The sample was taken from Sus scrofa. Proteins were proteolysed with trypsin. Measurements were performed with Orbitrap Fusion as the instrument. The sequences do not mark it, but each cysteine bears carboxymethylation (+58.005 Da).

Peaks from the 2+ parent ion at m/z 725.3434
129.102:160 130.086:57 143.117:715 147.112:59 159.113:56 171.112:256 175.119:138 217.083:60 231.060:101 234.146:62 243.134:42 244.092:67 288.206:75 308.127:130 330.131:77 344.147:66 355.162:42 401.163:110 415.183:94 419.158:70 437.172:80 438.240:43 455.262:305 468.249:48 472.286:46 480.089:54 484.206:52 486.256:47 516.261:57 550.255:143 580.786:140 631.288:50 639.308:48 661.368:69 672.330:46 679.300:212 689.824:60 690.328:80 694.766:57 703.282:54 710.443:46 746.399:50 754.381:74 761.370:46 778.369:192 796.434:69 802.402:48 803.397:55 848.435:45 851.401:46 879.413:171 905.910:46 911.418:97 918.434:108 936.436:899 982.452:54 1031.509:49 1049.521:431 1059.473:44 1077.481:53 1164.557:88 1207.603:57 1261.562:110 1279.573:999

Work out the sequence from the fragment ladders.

Charge 2+ and m/z 725.3434 put the neutral mass of the precursor at 1448.672 Da.

Starting from water plus a proton (19.018), the y series reads from the C-terminus:
y1 147.112: +128.094 = K
y2 308.127: +161.015 = C(+58.01)
y3 437.172: +129.045 = E
y4 550.255: +113.083 = L/I
y5 679.300: +129.045 = E
y6 778.369: +99.069 = V
y7 879.413: +101.044 = T
y8 936.436: +57.023 = G
y9 1049.521: +113.085 = L/I
y10 1164.557: +115.036 = D
y11 1279.573: +115.016 = maybe D
Step from the final y ion to the whole peptide (MH+): 170.11 = a gap that could be A + V, or G + L/I

The b series is read from the N-terminus and starts from a proton (1.007):
b2 171.112: +170.105 = a gap that could be A + V, or G + L/I
b4 401.163: +230.051 = maybe D + D
b? 672.330: +271.167 = a gap (residues unknown)

Putting the steps together: {170.105}{115.016}DLGTVELECK. This is not a full sequence. Leu and Ile weigh the same, so both are written L.

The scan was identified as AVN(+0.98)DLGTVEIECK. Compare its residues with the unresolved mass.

AV accounts for the 170.105 gap (calc. 170.106).
N(+0.98) accounts for the 115.016 gap (calc. 115.027).
Peptide mass: 1448.670 Da (calculated).

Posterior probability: 0.99
Identified fragments: 129.102 is y1-H2O+ | 130.086 is y1-NH3+ | 143.117 is a2+ | 147.112 is y1+ | 171.112 is b2+ | 231.060 is internal N(+0.98)D | 243.134 is internal EI | 308.127 is y2+ | 330.131 is internal VN(+0.98)D | 344.147 is internal N(+0.98)DL | 401.163 is b4+ | 419.158 is y3-H2O+ | 437.172 is y3+ | 516.261 is y9-H2O++ | 550.255 is y4+ | 631.288 is y11-H2O++ | 672.330 is b7+ | 679.300 is y5+ | 689.824 is y12++ | 690.328 is y12++ isotope | 778.369 is y6+ | 879.413 is y7+ | 918.434 is y8-H2O+ | 936.436 is y8+ | 1031.509 is y9-H2O+ | 1049.521 is y9+ | 1164.557 is y10+ | 1261.562 is y11-H2O+ | 1279.573 is y11+